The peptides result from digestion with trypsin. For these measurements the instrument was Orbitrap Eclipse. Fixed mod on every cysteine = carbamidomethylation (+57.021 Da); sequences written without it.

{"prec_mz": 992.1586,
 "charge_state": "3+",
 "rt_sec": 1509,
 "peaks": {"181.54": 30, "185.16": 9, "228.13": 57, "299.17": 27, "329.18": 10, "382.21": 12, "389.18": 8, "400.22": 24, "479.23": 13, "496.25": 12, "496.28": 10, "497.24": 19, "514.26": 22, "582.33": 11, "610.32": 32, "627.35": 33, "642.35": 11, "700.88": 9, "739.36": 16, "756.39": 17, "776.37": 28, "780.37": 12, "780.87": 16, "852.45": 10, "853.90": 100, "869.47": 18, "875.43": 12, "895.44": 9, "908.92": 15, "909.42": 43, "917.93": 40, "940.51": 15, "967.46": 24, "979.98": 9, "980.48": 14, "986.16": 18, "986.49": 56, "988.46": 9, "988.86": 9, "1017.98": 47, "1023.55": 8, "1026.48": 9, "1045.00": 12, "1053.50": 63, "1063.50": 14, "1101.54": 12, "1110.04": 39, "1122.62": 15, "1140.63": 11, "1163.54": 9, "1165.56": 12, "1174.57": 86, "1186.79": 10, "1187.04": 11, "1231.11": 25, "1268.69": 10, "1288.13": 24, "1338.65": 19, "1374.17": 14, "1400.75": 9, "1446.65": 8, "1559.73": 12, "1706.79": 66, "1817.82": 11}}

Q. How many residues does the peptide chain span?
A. 26 amino acid residues.

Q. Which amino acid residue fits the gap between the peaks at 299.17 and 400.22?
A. Spacing 101.05 -> threonine (T), residue mass 101.05.

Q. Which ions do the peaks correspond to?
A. 895.44 = y7; 1026.48 = y8 +M; 1163.54 = y9 +H; 1706.79 = y14; 853.90 = y14(2+); 917.93 = y15(2+) +Q; 967.46 = y16(2+) +V; 1017.98 = y17(2+) +T; 1053.50 = y18(2+) +A; 1110.04 = y19(2+) +L; 1174.57 = y20(2+) +E; 1231.11 = y21(2+) +I; 1288.13 = y22(2+) +N; 1338.65 = y23(2+) +T; 1374.17 = y24(2+) +A; 228.13 = b2 +LN; 299.17 = b3 +A; 400.22 = b4 +T; 514.26 = b5 +N; 627.35 = b6 +I; 756.39 = b7 +E; 869.47 = b8 +L; 940.51 = b9 +A; 1140.63 = b11 +TV; 1268.69 = b12 +Q; 1817.82 = y15-NH3; 908.92 = y15-H2O(2+); 909.42 = y15-NH3(2+); 1045.00 = y18-NH3(2+); 1101.54 = y19-NH3(2+); 1165.56 = y20-H2O(2+); 382.21 = b4-H2O; 496.25 = b5-H2O; 497.24 = b5-NH3; 610.32 = b6-NH3; 739.36 = b7-NH3; 852.45 = b8-NH3; 1023.55 = b10-H2O; 1122.62 = b11-H2O; 986.16 = precursor-H2O(3+); 986.49 = precursor-NH3(3+); 329.18 = internal TNI

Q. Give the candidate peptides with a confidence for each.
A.
1) LNATNIELATVQPGQNFHMFTKEELE	almost certain, 99%

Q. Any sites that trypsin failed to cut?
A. 1, on the C-terminal side of K22.